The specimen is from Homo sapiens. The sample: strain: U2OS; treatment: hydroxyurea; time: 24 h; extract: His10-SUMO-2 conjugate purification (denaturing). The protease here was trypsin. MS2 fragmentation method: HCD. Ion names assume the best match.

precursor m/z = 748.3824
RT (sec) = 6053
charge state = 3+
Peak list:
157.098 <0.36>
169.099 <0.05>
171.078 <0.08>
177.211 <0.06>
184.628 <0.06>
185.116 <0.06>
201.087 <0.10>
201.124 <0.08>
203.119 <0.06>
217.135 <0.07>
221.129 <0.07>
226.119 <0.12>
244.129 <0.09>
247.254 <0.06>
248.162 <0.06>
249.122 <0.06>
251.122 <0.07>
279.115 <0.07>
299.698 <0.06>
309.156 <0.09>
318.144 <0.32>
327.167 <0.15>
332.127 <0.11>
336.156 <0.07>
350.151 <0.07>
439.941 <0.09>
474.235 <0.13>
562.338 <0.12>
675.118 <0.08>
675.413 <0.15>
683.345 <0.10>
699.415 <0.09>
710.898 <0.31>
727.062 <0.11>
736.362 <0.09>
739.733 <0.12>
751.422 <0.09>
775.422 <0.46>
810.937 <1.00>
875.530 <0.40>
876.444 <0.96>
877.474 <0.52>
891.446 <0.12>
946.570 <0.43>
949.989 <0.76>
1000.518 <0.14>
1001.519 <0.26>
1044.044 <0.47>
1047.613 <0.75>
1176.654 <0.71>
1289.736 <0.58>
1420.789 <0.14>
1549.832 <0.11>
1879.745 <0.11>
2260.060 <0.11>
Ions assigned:
157.098 → b2
201.087 → int. AE
201.124 → int. SI
221.129 → int. TF-CO
226.119 → b3-H2O
244.129 → b3
248.162 → y2
249.122 → int. TF
251.122 → int. FM-CO
279.115 → int. FM
318.144 → int. STF-H2O
327.167 → b4-H2O
332.127 → int. MAE
336.156 → int. STF
350.151 → int. FMA
474.235 → b5-H2O
562.338 → y5
675.413 → y6
710.898 → y13++
775.422 → y14++
810.937 → y15++
875.530 → y8
876.444 → y16++
946.570 → y9
949.989 → y17++
1000.518 → y18++
1044.044 → y19++
1047.613 → y10
1176.654 → y11
1289.736 → y12
1420.789 → y13
1549.832 → y14
Best candidate: GVSTFMAEMLETASILRSATK - high, 99%
Mods: none
Monoisotopic mass: 2242.1337 Da
Mass error: -3.7 ppm
Share of listed intensity explained: 79%
Bonds covered: 15 of 20
From protein: DNA mismatch repair protein Msh2 (MSH2, P43246)
Taxon: Homo sapiens
Observed mass: 2242.125 Da